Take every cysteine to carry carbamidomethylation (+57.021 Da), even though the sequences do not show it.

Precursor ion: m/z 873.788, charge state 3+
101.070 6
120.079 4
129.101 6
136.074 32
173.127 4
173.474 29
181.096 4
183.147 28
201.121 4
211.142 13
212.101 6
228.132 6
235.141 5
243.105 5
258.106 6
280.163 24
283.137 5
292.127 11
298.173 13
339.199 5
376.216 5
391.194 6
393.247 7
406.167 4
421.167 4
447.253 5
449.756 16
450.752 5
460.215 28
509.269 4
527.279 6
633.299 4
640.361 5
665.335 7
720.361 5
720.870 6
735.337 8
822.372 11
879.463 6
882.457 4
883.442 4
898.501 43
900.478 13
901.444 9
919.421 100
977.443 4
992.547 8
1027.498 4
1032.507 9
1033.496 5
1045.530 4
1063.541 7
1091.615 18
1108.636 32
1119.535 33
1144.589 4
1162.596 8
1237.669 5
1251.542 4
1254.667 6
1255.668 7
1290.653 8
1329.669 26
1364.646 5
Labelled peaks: y4 (376.216), y5 (447.253), y8 (735.337), y9 (822.372), y10 (919.421), y10++ (460.215), y11 (1032.507), y12 (1119.535), y14 (1329.669), y14++ (665.335), b2 (201.121), b9 (900.478), b10 (1063.541), b11 (1162.596), b12 (1290.653), y1-H2O (129.101), y15-H2O++ (720.361), b6-H2O (527.279), b7-H2O (640.361), b9-H2O (882.457), b9-NH3 (883.442), b10-H2O (1045.530), b11-H2O (1144.589), a2 (173.127), PI-CO internal (183.147), PI internal (211.142), LN internal (228.132), NQ internal (243.105), PIS-H2O internal (280.163), QY internal (292.127), PIS internal (298.173), QPI internal (339.199), QYV internal (391.194), NQY internal (406.167), Q immonium (101.070), Y immonium (136.074)
Candidate: LSTAATLNQYVQPISLPSGCAAAGTK
Reliability: 90%
Mods: only the fixed ones
Bond coverage: 12 of 25
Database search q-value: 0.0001
Probable co-eluting peptide: KLAQQYFLVYQEPIPTGQLVQR [z=3] - b7 (879.463), y8 (898.501), b8 (992.547), b9 (1091.615), y10 (1108.636)

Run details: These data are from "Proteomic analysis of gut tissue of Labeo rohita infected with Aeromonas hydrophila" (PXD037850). Sample source (organism): Labeo rohita. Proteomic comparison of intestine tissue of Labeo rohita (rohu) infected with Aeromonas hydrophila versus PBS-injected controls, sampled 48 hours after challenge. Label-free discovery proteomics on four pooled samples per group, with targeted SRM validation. Experimental condition: material: intestine tissue; treatment: vehicle (PBS injection); time: 48 hours post infection. Cleavage enzyme: trypsin. The instrument in this experiment was Orbitrap Fusion; ions were fragmented by HCD.